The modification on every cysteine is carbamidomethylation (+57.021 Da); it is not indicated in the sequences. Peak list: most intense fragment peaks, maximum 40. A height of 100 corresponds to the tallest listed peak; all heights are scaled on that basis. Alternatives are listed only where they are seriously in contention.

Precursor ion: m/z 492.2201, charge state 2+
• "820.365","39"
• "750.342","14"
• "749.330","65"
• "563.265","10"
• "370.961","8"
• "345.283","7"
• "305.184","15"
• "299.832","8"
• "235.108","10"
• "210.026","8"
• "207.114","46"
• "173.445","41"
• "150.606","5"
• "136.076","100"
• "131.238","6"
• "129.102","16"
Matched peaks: 136.076 [imm Y]; 749.330 [y7]; 207.114 [a2]; 820.365 [y8]; 129.102 [y1-H2O]; 305.184 [y3]; 563.265 [y5]; 235.108 [b2]
Putative IDs:
- YAGEEESAK: high, 99%
Modified residues: none; Calculated mass: 982.4244 Da; Protein: Calmodulin-regulated spectrin-associated protein 1 (Camsap1, A2AHC3); Species: Mus musculus; Order not fixed by the main ion series: G3-E4, S7-K9

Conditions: Biological source: Mus musculus. Sample details: material: testis lysate; treatment: SLX/SLXL1 antibody immunoprecipitation. The protease used was trypsin. Fragmentation: HCD.